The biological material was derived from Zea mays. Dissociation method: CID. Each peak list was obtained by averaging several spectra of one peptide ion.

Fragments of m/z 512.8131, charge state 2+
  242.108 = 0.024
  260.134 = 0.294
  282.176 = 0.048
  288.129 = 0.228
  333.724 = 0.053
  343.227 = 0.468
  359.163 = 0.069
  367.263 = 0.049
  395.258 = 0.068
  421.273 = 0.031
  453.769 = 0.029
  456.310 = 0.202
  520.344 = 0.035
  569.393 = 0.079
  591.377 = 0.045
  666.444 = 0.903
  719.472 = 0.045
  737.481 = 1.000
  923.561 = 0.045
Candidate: TWAPILPVK
Confidence: 0.99
PTMs: none
Calculated mass: 1023.6117 Da
Stretches of unproven order: P7-K9
Annotation: 260.134 [a2], 282.176 [API internal], 288.129 [b2], 333.724 [y6²⁺], 343.227 [y3], 359.163 [b3], 395.258 [APIL internal], 421.273 [PILP internal], 453.769 [y8-NH3²⁺], 456.310 [y4], 520.344 [PILPV internal], 569.393 [y5], 666.444 [y6], 737.481 [y7], 923.561 [y8]